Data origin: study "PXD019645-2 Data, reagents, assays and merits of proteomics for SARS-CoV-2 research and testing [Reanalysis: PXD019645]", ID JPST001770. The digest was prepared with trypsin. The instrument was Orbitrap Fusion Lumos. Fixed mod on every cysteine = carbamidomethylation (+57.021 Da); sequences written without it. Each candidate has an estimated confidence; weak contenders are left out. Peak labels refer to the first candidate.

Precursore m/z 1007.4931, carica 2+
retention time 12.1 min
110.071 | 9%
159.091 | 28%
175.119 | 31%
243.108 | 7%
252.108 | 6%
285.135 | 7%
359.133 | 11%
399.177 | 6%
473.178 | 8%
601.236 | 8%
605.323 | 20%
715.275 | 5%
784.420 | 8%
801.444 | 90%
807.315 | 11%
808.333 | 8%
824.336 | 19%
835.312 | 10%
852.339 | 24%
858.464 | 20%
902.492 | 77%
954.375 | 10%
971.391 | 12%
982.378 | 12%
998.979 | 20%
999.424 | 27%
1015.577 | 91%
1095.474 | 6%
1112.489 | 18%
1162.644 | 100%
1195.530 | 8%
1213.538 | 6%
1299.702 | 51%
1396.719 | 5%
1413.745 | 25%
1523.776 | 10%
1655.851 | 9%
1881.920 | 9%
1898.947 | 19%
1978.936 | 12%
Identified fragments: 110.07 imm H, 159.09 imm W, 175.12 y1, 243.11 NQ internal, 252.11 NH internal, 285.14 HF internal, 359.13 b3, 399.18 NHF internal, 473.18 b4, 601.24 b5, 605.32 y5, 715.28 b6, 784.42 y7-NH3, 801.44 y7, 824.34 a7, 835.31 b7-NH3, 852.34 b7, 902.49 y8, 982.38 b8-NH3, 998.98 precursor-NH3^2, 1015.58 y9, 1112.49 b9, 1162.64 y10, 1195.53 b10-H2O, 1213.54 b10, 1299.70 y11, 1396.72 y12-NH3, 1413.75 y12, 1655.85 y14, 1881.92 y16-NH3, 1898.95 y16
Assignment: DGWNQNHFITPVSTLER
Confidence in the match: secure, 99%
Alternatives: none in contention
PTMs: none | Monoisotopic mass: 2012.9704 Da | Share of listed intensity explained: 87% | Cleavages seen: 11 of 16 | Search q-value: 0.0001 | Residues the ladder does not order: G2-W3, P11-V12, S13-E16